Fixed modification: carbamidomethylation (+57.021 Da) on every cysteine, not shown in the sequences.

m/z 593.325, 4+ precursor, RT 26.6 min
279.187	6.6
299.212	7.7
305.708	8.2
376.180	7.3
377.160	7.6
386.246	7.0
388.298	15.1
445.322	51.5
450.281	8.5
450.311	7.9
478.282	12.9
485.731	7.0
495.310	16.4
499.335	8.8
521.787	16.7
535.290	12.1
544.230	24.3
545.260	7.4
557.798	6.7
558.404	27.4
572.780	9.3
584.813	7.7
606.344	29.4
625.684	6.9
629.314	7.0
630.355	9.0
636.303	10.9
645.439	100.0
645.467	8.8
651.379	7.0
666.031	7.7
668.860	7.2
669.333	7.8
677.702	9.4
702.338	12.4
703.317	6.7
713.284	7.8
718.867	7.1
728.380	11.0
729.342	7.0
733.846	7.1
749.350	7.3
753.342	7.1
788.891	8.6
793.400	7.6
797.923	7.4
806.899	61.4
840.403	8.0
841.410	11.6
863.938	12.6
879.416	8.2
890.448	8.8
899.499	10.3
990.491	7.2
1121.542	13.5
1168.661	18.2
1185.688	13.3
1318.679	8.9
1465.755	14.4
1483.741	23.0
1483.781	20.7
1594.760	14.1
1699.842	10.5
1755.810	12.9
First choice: LVQHQPTQHPTSEELSIGKIK (probable)
PTMs: none; Formula: C104H172N30O33; Theoretical neutral mass: 2369.2703 Da; Intensity explained: 49%; Bond coverage: 9 of 20; Observed mass: 2369.271 Da
Labelled peaks: 388.30 y_3, 445.32 y_4, 558.40 y_5, 645.44 y_6, 651.38 y_12 2+, 478.28 b_4, 606.34 b_5, 535.29 b_9 2+, 1483.74 b_13, 806.90 b_14 2+, 668.86 b_12-H2O 2+, 669.33 b_12-NH3 2+, 1465.76 b_13-H2O, 1594.76 b_14-H2O, 299.21 int. IGK, 386.25 int. SIGK, 544.23 int. PTSEE

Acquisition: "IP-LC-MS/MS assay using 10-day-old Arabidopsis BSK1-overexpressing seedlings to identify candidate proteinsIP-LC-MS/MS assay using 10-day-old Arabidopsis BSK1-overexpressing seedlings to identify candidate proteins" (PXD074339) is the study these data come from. Sampled organism(s): Arabidopsis thaliana. The sample: material: seedlings; time: 10 days; extract: anti-GFP immunoprecipitation. For digestion, trypsin was used. Recorded with CID fragmentation (instrument: timsTOF Pro).